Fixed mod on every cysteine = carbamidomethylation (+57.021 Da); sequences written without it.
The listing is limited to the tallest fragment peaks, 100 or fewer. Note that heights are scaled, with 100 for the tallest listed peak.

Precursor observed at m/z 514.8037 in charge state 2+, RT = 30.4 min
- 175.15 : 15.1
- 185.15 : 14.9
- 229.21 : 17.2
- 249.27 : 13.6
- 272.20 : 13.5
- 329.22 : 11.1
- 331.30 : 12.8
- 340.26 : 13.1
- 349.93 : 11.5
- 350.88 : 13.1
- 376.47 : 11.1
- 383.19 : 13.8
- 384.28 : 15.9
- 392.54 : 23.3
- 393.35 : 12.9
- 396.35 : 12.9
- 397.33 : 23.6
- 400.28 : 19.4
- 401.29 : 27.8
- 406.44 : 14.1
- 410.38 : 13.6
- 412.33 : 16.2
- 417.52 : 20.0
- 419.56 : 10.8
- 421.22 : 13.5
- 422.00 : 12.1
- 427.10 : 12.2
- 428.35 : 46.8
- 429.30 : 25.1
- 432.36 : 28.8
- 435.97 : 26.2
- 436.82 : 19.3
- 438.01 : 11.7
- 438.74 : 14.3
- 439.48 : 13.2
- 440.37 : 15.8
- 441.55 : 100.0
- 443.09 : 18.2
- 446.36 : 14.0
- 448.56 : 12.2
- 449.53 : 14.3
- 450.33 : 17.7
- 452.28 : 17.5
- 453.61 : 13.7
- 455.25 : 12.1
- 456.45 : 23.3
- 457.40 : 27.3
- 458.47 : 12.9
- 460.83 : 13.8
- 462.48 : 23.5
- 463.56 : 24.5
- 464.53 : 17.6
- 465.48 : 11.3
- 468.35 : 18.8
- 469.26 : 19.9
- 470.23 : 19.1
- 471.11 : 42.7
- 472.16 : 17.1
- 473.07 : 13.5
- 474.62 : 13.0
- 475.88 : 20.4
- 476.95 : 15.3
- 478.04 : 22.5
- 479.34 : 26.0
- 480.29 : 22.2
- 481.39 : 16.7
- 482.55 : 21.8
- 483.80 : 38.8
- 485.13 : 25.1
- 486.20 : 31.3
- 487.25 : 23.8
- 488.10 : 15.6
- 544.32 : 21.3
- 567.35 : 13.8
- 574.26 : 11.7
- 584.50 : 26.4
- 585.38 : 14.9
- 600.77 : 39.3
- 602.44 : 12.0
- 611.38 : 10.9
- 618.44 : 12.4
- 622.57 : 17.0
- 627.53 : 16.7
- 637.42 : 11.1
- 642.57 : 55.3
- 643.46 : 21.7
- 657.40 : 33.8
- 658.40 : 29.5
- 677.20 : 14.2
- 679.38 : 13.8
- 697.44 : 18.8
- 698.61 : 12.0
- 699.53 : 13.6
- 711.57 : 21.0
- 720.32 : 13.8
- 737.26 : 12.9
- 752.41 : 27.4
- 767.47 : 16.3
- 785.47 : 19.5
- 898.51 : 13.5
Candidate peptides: {"RSQVWKPK": "45%", "something unlisted": "55%"}
Neutral mass: 1027.593 Da
Labelled peaks:
b4	471.11
y5	657.40
y6 or b6	785.47
b4 iso1	472.16

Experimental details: Sampled organism(s): Homo sapiens. The digest was prepared with trypsin. Precursors were fragmented using CID; instrument: LTQ Orbitrap Elite. Fragment masses are of low resolution, good to about 0.5 m/z.